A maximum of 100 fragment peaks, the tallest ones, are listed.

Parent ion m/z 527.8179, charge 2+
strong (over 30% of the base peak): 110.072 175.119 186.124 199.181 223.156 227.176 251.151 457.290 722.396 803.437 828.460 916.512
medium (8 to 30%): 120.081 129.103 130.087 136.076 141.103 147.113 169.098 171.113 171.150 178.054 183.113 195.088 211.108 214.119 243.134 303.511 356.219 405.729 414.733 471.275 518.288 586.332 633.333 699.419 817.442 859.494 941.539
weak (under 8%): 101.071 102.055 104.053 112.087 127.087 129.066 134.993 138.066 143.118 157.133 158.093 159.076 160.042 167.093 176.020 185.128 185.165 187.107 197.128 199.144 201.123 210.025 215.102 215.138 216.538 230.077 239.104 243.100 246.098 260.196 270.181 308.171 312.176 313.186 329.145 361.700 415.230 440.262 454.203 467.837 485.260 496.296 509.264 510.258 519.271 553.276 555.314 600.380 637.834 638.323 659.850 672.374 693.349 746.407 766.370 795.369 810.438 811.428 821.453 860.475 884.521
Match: ILELEPGKR
How sure: 0.99
Modified residues: none; Molecular formula: C47H83N13O14; Calculated mass: 1053.6182 Da; Explained intensity: 30%; Cleavages seen: 6 of 8; Measured neutral mass: 1053.621 Da
Identified fragments: 175.12 = y1 | 457.29 = y4 | 586.33 = y5 | 699.42 = y6 | 828.46 = y7 | 414.73 = y7^2 | 941.54 = y8 | 471.28 = y8^2 | 227.18 = b2 | 356.22 = b3 | 158.09 = y1-NH3 | 440.26 = y4-NH3 | 811.43 = y7-NH3 | 405.73 = y7-H2O^2 | 199.18 = a2 | 485.26 = LELE internal | 102.06 = imm. E | 112.09 = imm. R-NH3

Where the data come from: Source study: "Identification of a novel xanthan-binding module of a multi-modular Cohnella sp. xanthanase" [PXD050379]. The biological source of the sample is Cohnella sp. Sample conditions: strain: 56 VKM B-36720; genome: JAZDQE000000000; material: culture supernatant (secretome); extract: in-gel tryptic digest. Protease used: trypsin. Fragmentation was carried out by HCD, with Q Exactive HF as the instrument.